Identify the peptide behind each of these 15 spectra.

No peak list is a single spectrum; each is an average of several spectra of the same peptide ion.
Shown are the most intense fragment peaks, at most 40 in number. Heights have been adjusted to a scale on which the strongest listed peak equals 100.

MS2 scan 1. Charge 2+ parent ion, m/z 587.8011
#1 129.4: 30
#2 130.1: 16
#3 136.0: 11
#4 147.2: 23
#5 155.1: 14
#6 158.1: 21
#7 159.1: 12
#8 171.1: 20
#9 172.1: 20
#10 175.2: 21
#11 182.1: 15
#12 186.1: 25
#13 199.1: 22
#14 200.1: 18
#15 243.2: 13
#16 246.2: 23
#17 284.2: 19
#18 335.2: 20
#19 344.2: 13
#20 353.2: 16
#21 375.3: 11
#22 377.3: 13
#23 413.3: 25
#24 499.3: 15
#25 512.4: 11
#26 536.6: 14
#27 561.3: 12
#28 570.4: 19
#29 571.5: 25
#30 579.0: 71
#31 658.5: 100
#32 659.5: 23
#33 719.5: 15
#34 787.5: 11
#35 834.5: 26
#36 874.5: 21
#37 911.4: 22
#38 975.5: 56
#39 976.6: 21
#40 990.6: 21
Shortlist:
1. QATSEPSVEVK, confident
Intensity explained: 53%
Bonds covered: 8 of 10
Explained peaks:
#1 129.4: 30 = unassigned
#2 130.1: 16 = y1-NH3
#3 136.0: 11 = unassigned
#4 147.2: 23 = y1
#5 155.1: 14 = unassigned
#6 158.1: 21 = unassigned
#7 159.1: 12 = unassigned
#8 171.1: 20 = unassigned
#9 172.1: 20 = unassigned
#10 175.2: 21 = unassigned
#11 182.1: 15 = b2-H2O
#12 186.1: 25 = unassigned
#13 199.1: 22 = unassigned
#14 200.1: 18 = b2
#15 243.2: 13 = unassigned
#16 246.2: 23 = y2
#17 284.2: 19 = b3-NH3
#18 335.2: 20 = unassigned
#19 344.2: 13 = unassigned
#20 353.2: 16 = unassigned
#21 375.3: 11 = y3
#22 377.3: 13 = unassigned
#23 413.3: 25 = unassigned
#24 499.3: 15 = b5-H2O
#25 512.4: 11 = unassigned
#26 536.6: 14 = unassigned
#27 561.3: 12 = y5
#28 570.4: 19 = unassigned
#29 571.5: 25 = unassigned
#30 579.0: 71 = parent-H2O++
#31 658.5: 100 = y6
#32 659.5: 23 = y6 13C
#33 719.5: 15 = unassigned
#34 787.5: 11 = y7
#35 834.5: 26 = unassigned
#36 874.5: 21 = y8
#37 911.4: 22 = b9-H2O
#38 975.5: 56 = y9
#39 976.6: 21 = y9 13C
#40 990.6: 21 = unassigned

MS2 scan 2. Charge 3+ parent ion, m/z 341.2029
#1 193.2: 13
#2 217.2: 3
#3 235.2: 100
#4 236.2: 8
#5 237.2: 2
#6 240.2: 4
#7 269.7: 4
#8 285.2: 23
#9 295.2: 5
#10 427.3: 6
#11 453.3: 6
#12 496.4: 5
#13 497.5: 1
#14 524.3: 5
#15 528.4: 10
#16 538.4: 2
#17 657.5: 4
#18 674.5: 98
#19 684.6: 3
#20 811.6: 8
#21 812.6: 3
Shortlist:
1. LPHFAAPLR, fairly confident
Intensity explained: 40%
Bonds covered: 2 of 8
Explained peaks:
#1 193.2: 13 = b2-H2O or y3++
#2 217.2: 3 = unassigned
#3 235.2: 100 = unassigned
#4 236.2: 8 = unassigned
#5 237.2: 2 = unassigned
#6 240.2: 4 = unassigned
#7 269.7: 4 = unassigned
#8 285.2: 23 = unassigned
#9 295.2: 5 = unassigned
#10 427.3: 6 = unassigned
#11 453.3: 6 = unassigned
#12 496.4: 5 = unassigned
#13 497.5: 1 = unassigned
#14 524.3: 5 = unassigned
#15 528.4: 10 = unassigned
#16 538.4: 2 = unassigned
#17 657.5: 4 = y6-NH3
#18 674.5: 98 = y6
#19 684.6: 3 = unassigned
#20 811.6: 8 = y7
#21 812.6: 3 = y7 13C

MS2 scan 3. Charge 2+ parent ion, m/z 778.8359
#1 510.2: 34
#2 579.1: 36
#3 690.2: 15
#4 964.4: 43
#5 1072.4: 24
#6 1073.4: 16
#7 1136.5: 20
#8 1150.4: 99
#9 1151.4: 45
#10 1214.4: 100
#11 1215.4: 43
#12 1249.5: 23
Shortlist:
1. NEVSYQEQQM[Oxidation]ER, fairly confident
Intensity explained: 48%
Bonds covered: 3 of 11
Explained peaks:
#1 510.2: 34 = unassigned
#2 579.1: 36 = y4
#3 690.2: 15 = y5-NH3
#4 964.4: 43 = y7
#5 1072.4: 24 = unassigned
#6 1073.4: 16 = unassigned
#7 1136.5: 20 = unassigned
#8 1150.4: 99 = unassigned
#9 1151.4: 45 = unassigned
#10 1214.4: 100 = y9
#11 1215.4: 43 = y9 13C
#12 1249.5: 23 = unassigned

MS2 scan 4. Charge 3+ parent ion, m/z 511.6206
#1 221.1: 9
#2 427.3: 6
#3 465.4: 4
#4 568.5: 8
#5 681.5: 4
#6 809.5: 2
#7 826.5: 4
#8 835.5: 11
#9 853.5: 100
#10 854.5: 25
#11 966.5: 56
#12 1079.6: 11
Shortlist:
1. REAFEYGLLPIPK, fairly confident
Intensity explained: 87%
Bonds covered: 3 of 12
Explained peaks:
#1 221.1: 9 = unassigned
#2 427.3: 6 = b7++
#3 465.4: 4 = unassigned
#4 568.5: 8 = unassigned
#5 681.5: 4 = unassigned
#6 809.5: 2 = unassigned
#7 826.5: 4 = unassigned
#8 835.5: 11 = b7-H2O
#9 853.5: 100 = b7
#10 854.5: 25 = b7 13C
#11 966.5: 56 = b8
#12 1079.6: 11 = b9

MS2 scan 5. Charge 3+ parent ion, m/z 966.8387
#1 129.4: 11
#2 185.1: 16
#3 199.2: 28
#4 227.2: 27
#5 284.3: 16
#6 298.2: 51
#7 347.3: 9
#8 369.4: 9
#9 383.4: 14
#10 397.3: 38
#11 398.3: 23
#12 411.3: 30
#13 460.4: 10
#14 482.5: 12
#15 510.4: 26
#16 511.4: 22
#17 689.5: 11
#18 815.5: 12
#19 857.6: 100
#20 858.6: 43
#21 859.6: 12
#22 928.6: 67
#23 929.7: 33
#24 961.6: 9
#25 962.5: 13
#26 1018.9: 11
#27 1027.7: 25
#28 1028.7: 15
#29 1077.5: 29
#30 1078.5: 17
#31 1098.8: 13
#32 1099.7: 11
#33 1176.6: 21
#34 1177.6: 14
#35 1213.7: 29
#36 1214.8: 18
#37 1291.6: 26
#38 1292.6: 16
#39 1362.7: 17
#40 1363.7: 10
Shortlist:
1. LIALVPKEDDTEM[Oxidation]DVDAVAPATQISIK, fairly confident
Intensity explained: 65%
Bonds covered: 12 of 26
Explained peaks:
#1 129.4: 11 = unassigned
#2 185.1: 16 = unassigned
#3 199.2: 28 = a2
#4 227.2: 27 = b2
#5 284.3: 16 = unassigned
#6 298.2: 51 = b3
#7 347.3: 9 = y3
#8 369.4: 9 = unassigned
#9 383.4: 14 = a4
#10 397.3: 38 = unassigned
#11 398.3: 23 = unassigned
#12 411.3: 30 = b4
#13 460.4: 10 = y4
#14 482.5: 12 = a5
#15 510.4: 26 = b5
#16 511.4: 22 = unassigned
#17 689.5: 11 = y6
#18 815.5: 12 = unassigned
#19 857.6: 100 = y8
#20 858.6: 43 = y8 13C
#21 859.6: 12 = unassigned
#22 928.6: 67 = y9
#23 929.7: 33 = y9 13C
#24 961.6: 9 = b9-H2O
#25 962.5: 13 = b9-NH3
#26 1018.9: 11 = unassigned
#27 1027.7: 25 = y10
#28 1028.7: 15 = y10 13C
#29 1077.5: 29 = unassigned
#30 1078.5: 17 = unassigned
#31 1098.8: 13 = y11
#32 1099.7: 11 = y11 13C
#33 1176.6: 21 = unassigned
#34 1177.6: 14 = unassigned
#35 1213.7: 29 = y12
#36 1214.8: 18 = y12 13C
#37 1291.6: 26 = unassigned
#38 1292.6: 16 = unassigned
#39 1362.7: 17 = unassigned
#40 1363.7: 10 = unassigned

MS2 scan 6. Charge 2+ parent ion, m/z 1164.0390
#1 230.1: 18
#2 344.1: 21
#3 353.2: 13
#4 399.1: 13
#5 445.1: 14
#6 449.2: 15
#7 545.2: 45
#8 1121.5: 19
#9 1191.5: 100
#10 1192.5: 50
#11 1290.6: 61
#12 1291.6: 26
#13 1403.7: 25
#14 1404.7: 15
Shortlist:
1. M[Oxidation]DVSSGPFSLVAEEDSDELRK, fairly confident
Intensity explained: 85%
Bonds covered: 5 of 20
Explained peaks:
#1 230.1: 18 = unassigned
#2 344.1: 21 = b3-H2O
#3 353.2: 13 = unassigned
#4 399.1: 13 = y3-NH3
#5 445.1: 14 = unassigned
#6 449.2: 15 = b4
#7 545.2: 45 = y4
#8 1121.5: 19 = unassigned
#9 1191.5: 100 = y10
#10 1192.5: 50 = y10 13C
#11 1290.6: 61 = y11
#12 1291.6: 26 = y11 13C
#13 1403.7: 25 = y12
#14 1404.7: 15 = y12 13C

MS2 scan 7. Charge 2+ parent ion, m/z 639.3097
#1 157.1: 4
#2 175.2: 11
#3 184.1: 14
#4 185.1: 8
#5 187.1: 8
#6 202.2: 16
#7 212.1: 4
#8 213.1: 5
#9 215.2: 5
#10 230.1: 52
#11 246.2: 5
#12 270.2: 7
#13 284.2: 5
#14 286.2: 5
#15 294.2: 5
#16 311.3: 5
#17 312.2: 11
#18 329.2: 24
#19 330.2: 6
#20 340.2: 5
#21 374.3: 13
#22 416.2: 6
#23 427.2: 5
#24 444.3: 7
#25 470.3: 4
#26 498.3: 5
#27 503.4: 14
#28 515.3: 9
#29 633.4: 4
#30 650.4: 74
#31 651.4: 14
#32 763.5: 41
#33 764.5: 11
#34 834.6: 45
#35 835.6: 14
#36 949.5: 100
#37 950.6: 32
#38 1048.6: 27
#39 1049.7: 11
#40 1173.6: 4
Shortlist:
1. NDVDAIFEQAR, confident
Intensity explained: 88%
Bonds covered: 9 of 10
Explained peaks:
#1 157.1: 4 = y1-H2O
#2 175.2: 11 = y1
#3 184.1: 14 = unassigned
#4 185.1: 8 = unassigned
#5 187.1: 8 = unassigned
#6 202.2: 16 = a2
#7 212.1: 4 = b2-H2O
#8 213.1: 5 = b2-NH3
#9 215.2: 5 = unassigned
#10 230.1: 52 = b2
#11 246.2: 5 = y2
#12 270.2: 7 = unassigned
#13 284.2: 5 = unassigned
#14 286.2: 5 = unassigned
#15 294.2: 5 = unassigned
#16 311.3: 5 = b3-H2O
#17 312.2: 11 = b3-NH3
#18 329.2: 24 = b3
#19 330.2: 6 = unassigned
#20 340.2: 5 = unassigned
#21 374.3: 13 = y3
#22 416.2: 6 = a4
#23 427.2: 5 = b4-NH3
#24 444.3: 7 = b4
#25 470.3: 4 = unassigned
#26 498.3: 5 = b5-NH3
#27 503.4: 14 = y4
#28 515.3: 9 = b5
#29 633.4: 4 = y5-NH3
#30 650.4: 74 = y5
#31 651.4: 14 = y5 13C
#32 763.5: 41 = y6
#33 764.5: 11 = y6 13C
#34 834.6: 45 = y7
#35 835.6: 14 = y7 13C
#36 949.5: 100 = y8
#37 950.6: 32 = y8 13C
#38 1048.6: 27 = y9
#39 1049.7: 11 = y9 13C
#40 1173.6: 4 = unassigned

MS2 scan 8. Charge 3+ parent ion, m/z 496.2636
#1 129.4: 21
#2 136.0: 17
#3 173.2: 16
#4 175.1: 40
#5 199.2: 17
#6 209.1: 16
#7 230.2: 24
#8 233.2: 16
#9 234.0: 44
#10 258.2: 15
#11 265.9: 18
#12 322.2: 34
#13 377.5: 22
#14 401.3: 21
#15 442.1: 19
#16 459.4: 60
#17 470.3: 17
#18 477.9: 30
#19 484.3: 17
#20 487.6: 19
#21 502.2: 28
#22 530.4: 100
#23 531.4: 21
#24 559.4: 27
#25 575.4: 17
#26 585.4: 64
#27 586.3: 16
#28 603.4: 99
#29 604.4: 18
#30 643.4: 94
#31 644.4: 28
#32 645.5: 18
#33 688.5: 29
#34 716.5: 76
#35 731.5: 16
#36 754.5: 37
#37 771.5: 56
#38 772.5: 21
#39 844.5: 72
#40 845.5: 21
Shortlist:
1. REDTTLQLAHFR, confident
Intensity explained: 70%
Bonds covered: 9 of 11
Explained peaks:
#1 129.4: 21 = unassigned
#2 136.0: 17 = unassigned
#3 173.2: 16 = unassigned
#4 175.1: 40 = y1
#5 199.2: 17 = unassigned
#6 209.1: 16 = unassigned
#7 230.2: 24 = y3++
#8 233.2: 16 = unassigned
#9 234.0: 44 = unassigned
#10 258.2: 15 = a2 or y6+++
#11 265.9: 18 = y4++
#12 322.2: 34 = y2
#13 377.5: 22 = unassigned
#14 401.3: 21 = b3
#15 442.1: 19 = unassigned
#16 459.4: 60 = y3
#17 470.3: 17 = b8-H2O++
#18 477.9: 30 = unassigned
#19 484.3: 17 = b4-H2O
#20 487.6: 19 = unassigned
#21 502.2: 28 = b4
#22 530.4: 100 = y4
#23 531.4: 21 = y4 13C
#24 559.4: 27 = unassigned
#25 575.4: 17 = unassigned
#26 585.4: 64 = b5-H2O
#27 586.3: 16 = unassigned
#28 603.4: 99 = b5
#29 604.4: 18 = b5 13C
#30 643.4: 94 = y5
#31 644.4: 28 = y5 13C
#32 645.5: 18 = unassigned
#33 688.5: 29 = unassigned
#34 716.5: 76 = b6
#35 731.5: 16 = unassigned
#36 754.5: 37 = unassigned
#37 771.5: 56 = y6
#38 772.5: 21 = y6 13C
#39 844.5: 72 = b7
#40 845.5: 21 = b7 13C

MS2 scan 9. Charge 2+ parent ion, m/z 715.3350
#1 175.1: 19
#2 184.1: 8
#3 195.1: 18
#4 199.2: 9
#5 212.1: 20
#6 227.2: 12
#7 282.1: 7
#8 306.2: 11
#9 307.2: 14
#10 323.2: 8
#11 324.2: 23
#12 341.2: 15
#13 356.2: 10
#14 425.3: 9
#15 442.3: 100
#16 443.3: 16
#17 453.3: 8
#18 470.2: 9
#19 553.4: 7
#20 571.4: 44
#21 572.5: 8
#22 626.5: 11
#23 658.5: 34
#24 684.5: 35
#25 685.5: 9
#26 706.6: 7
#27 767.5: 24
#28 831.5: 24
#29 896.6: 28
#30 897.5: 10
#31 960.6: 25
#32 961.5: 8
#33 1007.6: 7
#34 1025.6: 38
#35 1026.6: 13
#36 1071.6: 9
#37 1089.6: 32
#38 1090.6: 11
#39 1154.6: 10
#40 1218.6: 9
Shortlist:
1. NPEEEM[Oxidation]IEPAVR, confident
Intensity explained: 72%
Bonds covered: 9 of 11
Explained peaks:
#1 175.1: 19 = y1
#2 184.1: 8 = a2
#3 195.1: 18 = b2-NH3
#4 199.2: 9 = unassigned
#5 212.1: 20 = b2
#6 227.2: 12 = unassigned
#7 282.1: 7 = unassigned
#8 306.2: 11 = unassigned
#9 307.2: 14 = unassigned
#10 323.2: 8 = b3-H2O
#11 324.2: 23 = b3-NH3
#12 341.2: 15 = b3
#13 356.2: 10 = unassigned
#14 425.3: 9 = y4-NH3
#15 442.3: 100 = y4
#16 443.3: 16 = y4 13C
#17 453.3: 8 = b4-NH3
#18 470.2: 9 = b4
#19 553.4: 7 = y5-H2O
#20 571.4: 44 = y5
#21 572.5: 8 = y5 13C
#22 626.5: 11 = unassigned
#23 658.5: 34 = y11++
#24 684.5: 35 = y6
#25 685.5: 9 = y6 13C
#26 706.6: 7 = parent-H2O++
#27 767.5: 24 = unassigned
#28 831.5: 24 = y7
#29 896.6: 28 = unassigned
#30 897.5: 10 = unassigned
#31 960.6: 25 = y8
#32 961.5: 8 = y8 13C
#33 1007.6: 7 = unassigned
#34 1025.6: 38 = unassigned
#35 1026.6: 13 = unassigned
#36 1071.6: 9 = y9-H2O
#37 1089.6: 32 = y9
#38 1090.6: 11 = y9 13C
#39 1154.6: 10 = unassigned
#40 1218.6: 9 = y10

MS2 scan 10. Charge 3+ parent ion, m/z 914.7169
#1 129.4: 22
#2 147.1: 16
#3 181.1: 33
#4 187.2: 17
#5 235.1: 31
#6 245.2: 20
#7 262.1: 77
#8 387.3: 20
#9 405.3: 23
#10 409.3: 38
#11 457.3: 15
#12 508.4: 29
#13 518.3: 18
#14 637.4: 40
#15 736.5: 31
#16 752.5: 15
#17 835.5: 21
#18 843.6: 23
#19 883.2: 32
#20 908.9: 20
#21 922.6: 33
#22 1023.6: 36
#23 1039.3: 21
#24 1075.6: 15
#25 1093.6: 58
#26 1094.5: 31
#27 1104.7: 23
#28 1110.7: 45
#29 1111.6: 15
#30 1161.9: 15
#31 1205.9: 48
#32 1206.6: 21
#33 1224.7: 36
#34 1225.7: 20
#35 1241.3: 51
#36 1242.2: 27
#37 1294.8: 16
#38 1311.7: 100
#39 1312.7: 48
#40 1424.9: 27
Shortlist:
1. NM[Oxidation]ASDMNEELDRQVPLMDEMDDK, confident
Intensity explained: 42%
Bonds covered: 10 of 22
Explained peaks:
#1 129.4: 22 = unassigned
#2 147.1: 16 = y1
#3 181.1: 33 = unassigned
#4 187.2: 17 = unassigned
#5 235.1: 31 = unassigned
#6 245.2: 20 = y2-NH3 or b2-NH3
#7 262.1: 77 = y2 or b2
#8 387.3: 20 = unassigned
#9 405.3: 23 = unassigned
#10 409.3: 38 = unassigned
#11 457.3: 15 = unassigned
#12 508.4: 29 = y4
#13 518.3: 18 = b5-NH3
#14 637.4: 40 = y5
#15 736.5: 31 = unassigned
#16 752.5: 15 = y6
#17 835.5: 21 = unassigned
#18 843.6: 23 = unassigned
#19 883.2: 32 = y7
#20 908.9: 20 = unassigned
#21 922.6: 33 = unassigned
#22 1023.6: 36 = unassigned
#23 1039.3: 21 = y17++
#24 1075.6: 15 = y9-H2O
#25 1093.6: 58 = y9
#26 1094.5: 31 = y9 13C
#27 1104.7: 23 = y18++
#28 1110.7: 45 = unassigned
#29 1111.6: 15 = unassigned
#30 1161.9: 15 = y19++
#31 1205.9: 48 = y20++
#32 1206.6: 21 = unassigned
#33 1224.7: 36 = unassigned
#34 1225.7: 20 = unassigned
#35 1241.3: 51 = y21++ or b21++
#36 1242.2: 27 = unassigned
#37 1294.8: 16 = unassigned
#38 1311.7: 100 = unassigned
#39 1312.7: 48 = unassigned
#40 1424.9: 27 = unassigned

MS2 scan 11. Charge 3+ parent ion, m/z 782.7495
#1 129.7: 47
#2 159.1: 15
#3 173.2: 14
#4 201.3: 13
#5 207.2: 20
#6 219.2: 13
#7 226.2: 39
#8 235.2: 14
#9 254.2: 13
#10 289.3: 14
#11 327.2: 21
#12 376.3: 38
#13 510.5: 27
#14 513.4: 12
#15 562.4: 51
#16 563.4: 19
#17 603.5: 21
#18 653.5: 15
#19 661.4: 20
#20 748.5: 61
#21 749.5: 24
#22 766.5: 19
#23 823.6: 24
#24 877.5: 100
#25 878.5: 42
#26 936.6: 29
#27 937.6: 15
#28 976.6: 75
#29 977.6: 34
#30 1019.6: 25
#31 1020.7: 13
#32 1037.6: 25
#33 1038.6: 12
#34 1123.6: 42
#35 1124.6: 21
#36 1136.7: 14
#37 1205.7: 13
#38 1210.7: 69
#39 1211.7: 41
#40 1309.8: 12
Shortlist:
1. PKPDNTIGLTVSFVESVWSAAK, confident
Intensity explained: 83%
Bonds covered: 15 of 21
Explained peaks:
#1 129.7: 47 = unassigned
#2 159.1: 15 = W immonium
#3 173.2: 14 = unassigned
#4 201.3: 13 = y2-NH3
#5 207.2: 20 = unassigned
#6 219.2: 13 = unassigned
#7 226.2: 39 = b2
#8 235.2: 14 = unassigned
#9 254.2: 13 = unassigned
#10 289.3: 14 = y3
#11 327.2: 21 = b6++
#12 376.3: 38 = y4
#13 510.5: 27 = unassigned
#14 513.4: 12 = unassigned
#15 562.4: 51 = y5
#16 563.4: 19 = y5 13C
#17 603.5: 21 = b12-H2O++
#18 653.5: 15 = b6
#19 661.4: 20 = y6
#20 748.5: 61 = y7
#21 749.5: 24 = unassigned
#22 766.5: 19 = b7
#23 823.6: 24 = b8
#24 877.5: 100 = y8
#25 878.5: 42 = y8 13C
#26 936.6: 29 = b9
#27 937.6: 15 = b9 13C
#28 976.6: 75 = y9
#29 977.6: 34 = y9 13C
#30 1019.6: 25 = b10-H2O
#31 1020.7: 13 = unassigned
#32 1037.6: 25 = b10
#33 1038.6: 12 = b10 13C
#34 1123.6: 42 = y10
#35 1124.6: 21 = y10 13C
#36 1136.7: 14 = b11
#37 1205.7: 13 = b12-H2O
#38 1210.7: 69 = y11
#39 1211.7: 41 = y11 13C
#40 1309.8: 12 = y12

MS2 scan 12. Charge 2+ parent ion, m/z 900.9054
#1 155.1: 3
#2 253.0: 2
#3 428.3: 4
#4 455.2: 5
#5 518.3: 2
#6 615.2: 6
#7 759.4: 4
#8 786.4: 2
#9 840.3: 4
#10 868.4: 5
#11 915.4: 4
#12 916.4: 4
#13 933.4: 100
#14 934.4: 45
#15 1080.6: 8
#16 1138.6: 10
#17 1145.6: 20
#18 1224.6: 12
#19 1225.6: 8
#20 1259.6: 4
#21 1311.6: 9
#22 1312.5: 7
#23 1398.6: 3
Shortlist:
1. LSDSSSSGFPGFPASSDR, fairly confident
Intensity explained: 80%
Bonds covered: 5 of 17
Explained peaks:
#1 155.1: 3 = unassigned
#2 253.0: 2 = unassigned
#3 428.3: 4 = unassigned
#4 455.2: 5 = unassigned
#5 518.3: 2 = y5-NH3
#6 615.2: 6 = y6-NH3
#7 759.4: 4 = unassigned
#8 786.4: 2 = unassigned
#9 840.3: 4 = a9
#10 868.4: 5 = b9
#11 915.4: 4 = y9-H2O
#12 916.4: 4 = y9-NH3
#13 933.4: 100 = y9
#14 934.4: 45 = y9 13C
#15 1080.6: 8 = y10
#16 1138.6: 10 = unassigned
#17 1145.6: 20 = unassigned
#18 1224.6: 12 = y12
#19 1225.6: 8 = y12 13C
#20 1259.6: 4 = unassigned
#21 1311.6: 9 = y13
#22 1312.5: 7 = y13 13C
#23 1398.6: 3 = y14

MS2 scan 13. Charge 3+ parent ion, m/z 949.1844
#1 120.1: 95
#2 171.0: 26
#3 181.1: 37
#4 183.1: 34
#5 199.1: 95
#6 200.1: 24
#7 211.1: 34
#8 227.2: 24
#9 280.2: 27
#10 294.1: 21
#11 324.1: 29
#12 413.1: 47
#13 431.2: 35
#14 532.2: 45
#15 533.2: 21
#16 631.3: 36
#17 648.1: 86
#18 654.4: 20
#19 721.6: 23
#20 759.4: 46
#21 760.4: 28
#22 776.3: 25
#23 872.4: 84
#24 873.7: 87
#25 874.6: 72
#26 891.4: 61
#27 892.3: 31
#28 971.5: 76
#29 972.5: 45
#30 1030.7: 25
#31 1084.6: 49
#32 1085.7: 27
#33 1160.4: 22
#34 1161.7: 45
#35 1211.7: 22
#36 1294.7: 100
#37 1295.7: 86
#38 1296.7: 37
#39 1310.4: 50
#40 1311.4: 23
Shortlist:
1. LIPTVDFTDDISSFPLLVLQVTHFK, confident
Intensity explained: 69%
Bonds covered: 14 of 24
Explained peaks:
#1 120.1: 95 = F immonium
#2 171.0: 26 = unassigned
#3 181.1: 37 = unassigned
#4 183.1: 34 = unassigned
#5 199.1: 95 = a2
#6 200.1: 24 = unassigned
#7 211.1: 34 = unassigned
#8 227.2: 24 = b2
#9 280.2: 27 = unassigned
#10 294.1: 21 = y2
#11 324.1: 29 = b3
#12 413.1: 47 = y3-H2O
#13 431.2: 35 = y3
#14 532.2: 45 = y4
#15 533.2: 21 = y4 13C
#16 631.3: 36 = y5
#17 648.1: 86 = unassigned
#18 654.4: 20 = unassigned
#19 721.6: 23 = y12++
#20 759.4: 46 = y6
#21 760.4: 28 = y6 13C
#22 776.3: 25 = b14++
#23 872.4: 84 = y7
#24 873.7: 87 = y23+++
#25 874.6: 72 = unassigned
#26 891.4: 61 = unassigned
#27 892.3: 31 = unassigned
#28 971.5: 76 = y8
#29 972.5: 45 = y8 13C
#30 1030.7: 25 = y18++
#31 1084.6: 49 = y9
#32 1085.7: 27 = y9 13C
#33 1160.4: 22 = unassigned
#34 1161.7: 45 = y20++
#35 1211.7: 22 = unassigned
#36 1294.7: 100 = y11
#37 1295.7: 86 = y11 13C
#38 1296.7: 37 = unassigned
#39 1310.4: 50 = y23++
#40 1311.4: 23 = unassigned

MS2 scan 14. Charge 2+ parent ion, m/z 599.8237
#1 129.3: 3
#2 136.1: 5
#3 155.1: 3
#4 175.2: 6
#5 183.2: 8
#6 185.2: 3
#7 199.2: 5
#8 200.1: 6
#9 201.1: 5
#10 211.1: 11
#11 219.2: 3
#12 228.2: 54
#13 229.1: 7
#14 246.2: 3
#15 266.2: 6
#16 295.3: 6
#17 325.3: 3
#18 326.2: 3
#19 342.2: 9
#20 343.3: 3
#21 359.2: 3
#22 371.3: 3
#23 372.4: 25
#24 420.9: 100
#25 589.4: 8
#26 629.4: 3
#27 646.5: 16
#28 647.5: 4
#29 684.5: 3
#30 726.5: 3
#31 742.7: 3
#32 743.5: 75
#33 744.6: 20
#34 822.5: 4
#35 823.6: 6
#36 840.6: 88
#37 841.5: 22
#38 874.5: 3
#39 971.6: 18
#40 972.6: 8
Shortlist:
1. LNMPPGPFVAR, confident
Intensity explained: 88%
Bonds covered: 7 of 10
Explained peaks:
#1 129.3: 3 = unassigned
#2 136.1: 5 = unassigned
#3 155.1: 3 = unassigned
#4 175.2: 6 = y1
#5 183.2: 8 = unassigned
#6 185.2: 3 = unassigned
#7 199.2: 5 = unassigned
#8 200.1: 6 = a2
#9 201.1: 5 = unassigned
#10 211.1: 11 = b2-NH3
#11 219.2: 3 = unassigned
#12 228.2: 54 = b2
#13 229.1: 7 = unassigned
#14 246.2: 3 = y2
#15 266.2: 6 = unassigned
#16 295.3: 6 = y5++
#17 325.3: 3 = unassigned
#18 326.2: 3 = unassigned
#19 342.2: 9 = b3-NH3
#20 343.3: 3 = unassigned
#21 359.2: 3 = b3
#22 371.3: 3 = unassigned
#23 372.4: 25 = y7++
#24 420.9: 100 = y8++
#25 589.4: 8 = y5
#26 629.4: 3 = y6-NH3
#27 646.5: 16 = y6
#28 647.5: 4 = y6 13C
#29 684.5: 3 = unassigned
#30 726.5: 3 = y7-NH3
#31 742.7: 3 = unassigned
#32 743.5: 75 = y7
#33 744.6: 20 = y7 13C
#34 822.5: 4 = y8-H2O
#35 823.6: 6 = y8-NH3
#36 840.6: 88 = y8
#37 841.5: 22 = y8 13C
#38 874.5: 3 = unassigned
#39 971.6: 18 = y9
#40 972.6: 8 = y9 13C

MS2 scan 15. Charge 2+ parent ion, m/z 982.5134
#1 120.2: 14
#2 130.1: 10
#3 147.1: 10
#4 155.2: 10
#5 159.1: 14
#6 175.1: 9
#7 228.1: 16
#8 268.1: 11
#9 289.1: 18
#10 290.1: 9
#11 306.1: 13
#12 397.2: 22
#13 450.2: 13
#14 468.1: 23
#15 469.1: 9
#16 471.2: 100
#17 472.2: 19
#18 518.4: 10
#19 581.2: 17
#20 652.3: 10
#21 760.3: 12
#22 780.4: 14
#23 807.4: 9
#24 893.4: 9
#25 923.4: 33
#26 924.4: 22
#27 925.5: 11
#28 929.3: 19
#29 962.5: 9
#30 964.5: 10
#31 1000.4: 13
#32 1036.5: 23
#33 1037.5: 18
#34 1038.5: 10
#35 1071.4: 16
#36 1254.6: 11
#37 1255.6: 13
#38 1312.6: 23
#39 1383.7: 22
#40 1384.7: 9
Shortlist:
1. PGLEALAGALAAGQSADPGAAR, confident
Intensity explained: 61%
Bonds covered: 13 of 21
Explained peaks:
#1 120.2: 14 = unassigned
#2 130.1: 10 = unassigned
#3 147.1: 10 = unassigned
#4 155.2: 10 = b2
#5 159.1: 14 = unassigned
#6 175.1: 9 = y1
#7 228.1: 16 = y2-H2O
#8 268.1: 11 = b3
#9 289.1: 18 = unassigned
#10 290.1: 9 = unassigned
#11 306.1: 13 = unassigned
#12 397.2: 22 = b4
#13 450.2: 13 = b5-H2O
#14 468.1: 23 = b5
#15 469.1: 9 = b5 13C
#16 471.2: 100 = y5
#17 472.2: 19 = y5 13C
#18 518.4: 10 = unassigned
#19 581.2: 17 = b6
#20 652.3: 10 = b7
#21 760.3: 12 = unassigned
#22 780.4: 14 = b9
#23 807.4: 9 = unassigned
#24 893.4: 9 = b10
#25 923.4: 33 = unassigned
#26 924.4: 22 = unassigned
#27 925.5: 11 = unassigned
#28 929.3: 19 = y10
#29 962.5: 9 = unassigned
#30 964.5: 10 = b11
#31 1000.4: 13 = y11
#32 1036.5: 23 = unassigned
#33 1037.5: 18 = unassigned
#34 1038.5: 10 = unassigned
#35 1071.4: 16 = y12
#36 1254.6: 11 = unassigned
#37 1255.6: 13 = y14
#38 1312.6: 23 = y15
#39 1383.7: 22 = y16
#40 1384.7: 9 = y16 13C

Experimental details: Species: Zea mays. Fragmentation was done with HCD. The fragment scans are low resolution (about ±0.5 m/z).